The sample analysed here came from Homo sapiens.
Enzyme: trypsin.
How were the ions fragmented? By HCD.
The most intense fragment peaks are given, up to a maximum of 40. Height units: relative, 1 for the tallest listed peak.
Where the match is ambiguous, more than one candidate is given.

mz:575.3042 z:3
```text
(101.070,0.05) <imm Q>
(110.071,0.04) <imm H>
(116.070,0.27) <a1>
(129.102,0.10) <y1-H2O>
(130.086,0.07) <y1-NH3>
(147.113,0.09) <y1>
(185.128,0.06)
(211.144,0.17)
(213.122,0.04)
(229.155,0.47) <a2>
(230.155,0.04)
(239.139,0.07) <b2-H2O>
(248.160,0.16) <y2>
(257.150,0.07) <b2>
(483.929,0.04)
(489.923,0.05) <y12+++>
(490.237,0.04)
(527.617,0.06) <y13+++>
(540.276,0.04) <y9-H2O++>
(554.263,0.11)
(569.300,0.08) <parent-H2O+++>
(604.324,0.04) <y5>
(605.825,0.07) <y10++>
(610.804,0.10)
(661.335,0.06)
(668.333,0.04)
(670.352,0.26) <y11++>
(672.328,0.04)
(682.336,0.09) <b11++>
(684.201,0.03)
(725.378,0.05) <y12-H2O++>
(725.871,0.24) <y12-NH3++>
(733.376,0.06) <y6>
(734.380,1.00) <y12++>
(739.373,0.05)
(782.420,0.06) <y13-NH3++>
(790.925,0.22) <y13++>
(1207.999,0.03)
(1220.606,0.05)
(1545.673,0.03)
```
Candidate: (ac)-TLQELRAHENEITK
Conf.: confident
Not ruled out: none found
Modifications: acetylation on the N-terminus | Molecular formula: C73H122N22O26 | Calculated monoisotopic mass: 1722.8901 Da | Error: +0.4 ppm | Protein: Decorin (DCN, P07585) | Residues: 151-164 | Measured neutral mass: 1722.891 Da